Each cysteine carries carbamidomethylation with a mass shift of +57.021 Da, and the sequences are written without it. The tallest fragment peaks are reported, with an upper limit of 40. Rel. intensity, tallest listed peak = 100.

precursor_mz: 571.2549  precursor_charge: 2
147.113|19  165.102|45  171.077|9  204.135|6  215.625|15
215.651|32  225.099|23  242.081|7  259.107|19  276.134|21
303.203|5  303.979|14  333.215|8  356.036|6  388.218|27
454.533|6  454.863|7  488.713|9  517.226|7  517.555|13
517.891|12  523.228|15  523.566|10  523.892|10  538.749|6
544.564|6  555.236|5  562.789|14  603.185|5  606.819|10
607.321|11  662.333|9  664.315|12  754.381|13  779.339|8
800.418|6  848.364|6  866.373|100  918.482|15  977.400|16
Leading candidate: FQSDSEDSVK (almost certain, 99%)
Explained intensity: 34%; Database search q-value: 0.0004; Taxon: Bos taurus; Measured neutral mass: 1140.495 Da
Marked peaks: y8 (866.373); b2 (276.134); b2-NH3 (259.107); y1 (147.113); y6 (664.315); y9-H2O(2+) (488.713); y7 (779.339); y3 (333.215); y8-H2O (848.364)

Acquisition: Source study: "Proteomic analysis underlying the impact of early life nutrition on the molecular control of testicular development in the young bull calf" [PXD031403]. organism=Bos taurus. Proteins were digested with trypsin. The peptide ions were fragmented by HCD; the mass spectrometer was Q Exactive.